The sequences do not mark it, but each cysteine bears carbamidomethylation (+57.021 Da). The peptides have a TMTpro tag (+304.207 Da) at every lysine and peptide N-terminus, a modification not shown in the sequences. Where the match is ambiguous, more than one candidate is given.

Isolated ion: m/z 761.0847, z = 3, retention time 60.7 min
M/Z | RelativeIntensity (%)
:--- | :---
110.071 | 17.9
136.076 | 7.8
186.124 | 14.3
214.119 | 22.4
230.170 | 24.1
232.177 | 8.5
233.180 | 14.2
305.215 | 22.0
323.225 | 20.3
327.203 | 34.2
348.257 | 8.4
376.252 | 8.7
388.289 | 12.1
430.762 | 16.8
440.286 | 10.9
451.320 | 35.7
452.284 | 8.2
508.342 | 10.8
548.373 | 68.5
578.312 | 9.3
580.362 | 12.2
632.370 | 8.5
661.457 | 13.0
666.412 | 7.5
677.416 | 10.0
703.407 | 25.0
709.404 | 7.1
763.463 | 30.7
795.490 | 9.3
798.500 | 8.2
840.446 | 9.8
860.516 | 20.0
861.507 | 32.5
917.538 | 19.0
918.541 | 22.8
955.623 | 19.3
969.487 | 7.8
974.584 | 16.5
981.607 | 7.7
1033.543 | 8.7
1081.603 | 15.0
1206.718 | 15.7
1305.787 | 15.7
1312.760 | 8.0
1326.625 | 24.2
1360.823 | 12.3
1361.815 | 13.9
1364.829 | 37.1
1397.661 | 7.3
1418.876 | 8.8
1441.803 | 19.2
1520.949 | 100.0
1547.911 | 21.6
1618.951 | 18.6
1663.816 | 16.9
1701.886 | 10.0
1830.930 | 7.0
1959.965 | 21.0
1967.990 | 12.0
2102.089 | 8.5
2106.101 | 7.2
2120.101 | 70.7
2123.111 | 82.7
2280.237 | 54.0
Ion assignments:
451.320 y1
1326.625 y8
305.215 tag ion
955.623 b3
1441.803 b7
580.362 y2
1701.886 b9
840.446 y4
452.284 b1
1312.760 b6
969.487 y5
1397.661 y9
709.404 y3
1830.930 b10
Top candidate: FKAPMEEMEEK
Conf.: 0.90
Calculated monoisotopic mass: 2280.2316 Da; Precursor error: +0.3 ppm; Intensity explained: 15%; Bond coverage: 8 of 10; Neutral mass: 2280.232 Da; Order taken from the database: P4-E6

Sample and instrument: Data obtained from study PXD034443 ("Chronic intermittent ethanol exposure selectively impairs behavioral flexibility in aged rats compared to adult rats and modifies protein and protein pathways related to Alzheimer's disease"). Source species: Rattus norvegicus. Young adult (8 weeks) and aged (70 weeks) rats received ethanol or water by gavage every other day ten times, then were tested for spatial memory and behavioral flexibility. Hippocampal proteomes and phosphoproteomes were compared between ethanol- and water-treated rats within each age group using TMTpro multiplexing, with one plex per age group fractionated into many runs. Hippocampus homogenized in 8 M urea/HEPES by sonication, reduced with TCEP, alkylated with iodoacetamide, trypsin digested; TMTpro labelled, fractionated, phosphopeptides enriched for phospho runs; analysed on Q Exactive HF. Sample details: material: hippocampus; time: aged (70 weeks old at start); tmt mix: ethanol gavage and water gavage rats; fraction: 6. The proteins had been digested by trypsin. Instrument = Q Exactive HF.